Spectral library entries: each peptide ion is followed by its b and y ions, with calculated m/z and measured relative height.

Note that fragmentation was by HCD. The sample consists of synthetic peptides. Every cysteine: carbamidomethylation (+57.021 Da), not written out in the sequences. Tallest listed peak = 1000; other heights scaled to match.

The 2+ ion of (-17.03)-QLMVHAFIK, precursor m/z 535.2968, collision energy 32
147.113 (1000) [y_1], 225.123 (100) [b_2], 260.197 (290) [y_2], 308.184 (170) [y_5 2+], 356.164 (670) [b_3]
357.719 (130) [y_6 2+], 407.265 (210) [y_3], 423.239 (60) [y_7 2+], 455.232 (70) [b_4], 478.302 (440) [y_4]
592.291 (240) [b_5], 615.361 (670) [y_5], 663.328 (310) [b_6], 714.430 (170) [y_6], 810.397 (220) [b_7]

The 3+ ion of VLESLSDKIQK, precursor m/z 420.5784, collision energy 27
147.113 (198) [y_1], 213.160 (314) [b_2], 275.171 (93) [y_2], 342.202 (23) [b_3], 359.708 (93) [y_6 2+]
388.255 (58) [y_3], 416.250 (163) [y_7 2+], 459.766 (453) [y_8 2+], 516.350 (116) [y_4], 524.288 (942) [y_9 2+]
580.830 (1000) [y_10 2+], 631.377 (151) [y_5], 718.409 (523) [y_6], 831.493 (186) [y_7], 918.525 (407) [y_8]
1047.568 (47) [y_9]

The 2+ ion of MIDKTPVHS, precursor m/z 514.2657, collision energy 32
243.109 (780) [y_2], 245.132 (290) [b_2], 342.177 (70) [y_3], 360.159 (100) [b_3], 392.203 (210) [y_7 2+]
439.230 (650) [y_4], 448.745 (200) [y_8 2+], 461.744 (100) [b_8 2+], 488.254 (100) [b_4], 540.278 (260) [y_5]
589.301 (160) [b_5], 668.373 (220) [y_6], 783.400 (1000) [y_7], 785.423 (310) [b_7], 896.484 (220) [y_8]

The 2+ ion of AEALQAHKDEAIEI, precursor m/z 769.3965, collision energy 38
132.102 (110) [y_1], 201.087 (1000) [b_2], 261.145 (50) [y_2], 272.124 (840) [b_3], 385.208 (90) [b_4]
482.746 (90) [b_9 2+], 513.267 (40) [b_5], 547.267 (100) [b_10 2+], 582.786 (80) [b_11 2+], 584.304 (50) [b_6]
721.363 (110) [b_7], 817.430 (30) [y_7], 849.458 (70) [b_8], 954.489 (20) [y_8], 964.485 (200) [b_9]
1025.526 (20) [y_9], 1093.527 (110) [b_10], 1164.564 (140) [b_11], 1277.648 (30) [b_12]

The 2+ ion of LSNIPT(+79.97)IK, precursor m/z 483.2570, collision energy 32
147.113 (370) [y_1], 201.123 (650) [b_2], 260.197 (320) [y_2], 315.166 (860) [b_3], 428.250 (120) [b_4]
538.264 (1000) [y_4], 651.348 (240) [y_5], 765.391 (630) [y_6], 852.423 (830) [y_7]

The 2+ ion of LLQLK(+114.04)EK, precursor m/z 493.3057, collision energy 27
147.113 (60) [y_1], 227.175 (690) [b_2], 276.155 (120) [y_2], 355.234 (340) [b_3], 380.222 (270) [y_5 2+]
436.764 (280) [y_6 2+], 468.318 (40) [b_4], 518.293 (370) [y_3], 631.377 (560) [y_4], 710.456 (20) [b_5]
759.436 (1000) [y_5], 839.499 (20) [b_6], 872.520 (190) [y_6]

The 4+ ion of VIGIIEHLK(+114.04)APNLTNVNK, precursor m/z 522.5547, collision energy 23
147.113 (10) [y_1], 213.160 (180) [b_2], 261.156 (20) [y_2], 450.251 (130) [y_8 2+], 474.267 (50) [y_4]
485.769 (30) [y_9 2+], 504.968 (10) [b_13 3+], 568.985 (40) [y_14 3+], 575.315 (110) [y_5], 606.679 (30) [y_15 3+]
606.838 (20) [y_10 2+], 625.686 (1000) [y_16 3+], 663.380 (220) [y_11 2+], 688.399 (50) [y_6], 700.406 (20) [b_12 2+]
731.910 (20) [y_12 2+], 796.431 (40) [y_13 2+], 802.442 (20) [y_7], 807.472 (10) [b_14 2+], 852.973 (70) [y_14 2+]
899.495 (70) [y_8], 938.026 (10) [y_16 2+], 970.532 (20) [y_9]

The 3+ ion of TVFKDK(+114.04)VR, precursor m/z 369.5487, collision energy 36
175.119 (250) [y_1], 201.123 (60) [b_2], 274.187 (90) [y_2], 380.227 (170) [y_5 2+], 453.761 (60) [y_6 2+]
516.325 (310) [y_3], 631.352 (1000) [y_4], 759.447 (330) [y_5], 906.516 (40) [y_6]

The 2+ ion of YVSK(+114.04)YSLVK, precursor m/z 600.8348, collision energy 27
147.113 (90) [y_1], 246.181 (50) [y_2], 263.139 (220) [b_2], 350.171 (30) [b_3], 359.265 (20) [y_3]
446.297 (60) [y_4], 469.769 (200) [y_7 2+], 519.303 (80) [y_8 2+], 592.309 (50) [b_4], 609.361 (120) [y_5]
755.372 (10) [b_5], 851.499 (80) [y_6], 938.531 (1000) [y_7], 955.488 (40) [b_7], 1037.599 (70) [y_8]
1054.557 (50) [b_8]

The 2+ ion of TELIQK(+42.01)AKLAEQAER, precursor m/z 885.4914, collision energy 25
175.119 (150) [y_1], 231.098 (190) [b_2], 344.182 (610) [b_3], 457.266 (150) [b_4], 503.257 (140) [y_4]
632.300 (220) [y_5], 657.362 (550) [y_11 2+], 703.337 (720) [y_6], 713.904 (650) [y_12 2+], 755.430 (190) [b_6]
770.446 (1000) [y_13 2+], 816.421 (930) [y_7], 826.467 (150) [b_7], 944.516 (680) [y_8], 1015.553 (960) [y_9]
1067.646 (190) [b_9], 1185.659 (640) [y_10], 1313.717 (590) [y_11]

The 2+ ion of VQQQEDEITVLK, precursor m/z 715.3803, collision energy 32
147.113 (290) [y_1], 228.134 (1000) [b_2], 260.197 (440) [y_2], 356.193 (170) [b_3], 359.265 (200) [y_3]
460.313 (490) [y_4], 484.251 (40) [b_4], 537.787 (20) [y_9 2+], 573.397 (190) [y_5], 601.817 (30) [y_10 2+]
665.846 (30) [y_11 2+], 702.440 (190) [y_6], 728.321 (10) [b_6], 817.467 (290) [y_7], 857.364 (30) [b_7]
946.509 (390) [y_8], 970.448 (10) [b_8], 1074.568 (310) [y_9], 1202.626 (410) [y_10]

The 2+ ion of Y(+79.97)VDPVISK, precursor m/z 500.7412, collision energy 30
147.113 (100) [y_1], 234.145 (450) [y_2], 272.179 (30) [y_5 2+], 343.105 (270) [b_2], 347.229 (340) [y_3]
379.226 (10) [y_7 2+], 446.297 (60) [y_4], 458.132 (80) [b_3], 543.350 (1000) [y_5], 555.185 (30) [b_4]
654.253 (50) [b_5], 658.377 (790) [y_6], 757.445 (80) [y_7], 767.338 (10) [b_6]